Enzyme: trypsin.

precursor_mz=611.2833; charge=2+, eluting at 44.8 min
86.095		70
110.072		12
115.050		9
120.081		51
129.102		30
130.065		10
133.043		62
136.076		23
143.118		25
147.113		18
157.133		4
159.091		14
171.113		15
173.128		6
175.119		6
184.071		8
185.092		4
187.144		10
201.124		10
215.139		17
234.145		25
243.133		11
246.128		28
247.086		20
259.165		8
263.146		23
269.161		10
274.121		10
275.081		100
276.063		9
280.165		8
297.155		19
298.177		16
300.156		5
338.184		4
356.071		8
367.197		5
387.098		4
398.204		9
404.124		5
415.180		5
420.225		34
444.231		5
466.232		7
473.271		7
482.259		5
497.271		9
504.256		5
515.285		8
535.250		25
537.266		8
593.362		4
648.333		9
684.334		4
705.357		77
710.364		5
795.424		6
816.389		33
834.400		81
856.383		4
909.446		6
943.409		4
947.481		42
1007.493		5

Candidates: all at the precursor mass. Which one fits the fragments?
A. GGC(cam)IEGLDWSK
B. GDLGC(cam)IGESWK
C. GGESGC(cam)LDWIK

Answer A: GGC(cam)IEGLDWSK. How many b and y ions does each candidate match? 10 for A, 2 for B and 2 for C.

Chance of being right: 99%
Interpreted peaks: Imm-L/I at 86.095, b2 at 115.050, y1-H2O at 129.102, Imm-C(cam) at 133.043, internal GL-CO at 143.118, y1 at 147.113, Imm-W at 159.091, internal GL at 171.113, internal IE-CO at 215.139, y2 at 234.145, internal IE at 243.133, internal C(cam)I-CO at 246.128, a3 at 247.086, internal C(cam)I at 274.121, b3 at 275.081, internal IEG at 300.156, internal EGLD at 415.180, y3 at 420.225, y4 at 535.250, y5 at 648.333, y6 at 705.357, y7-H2O at 816.389, y7 at 834.400, y8 at 947.481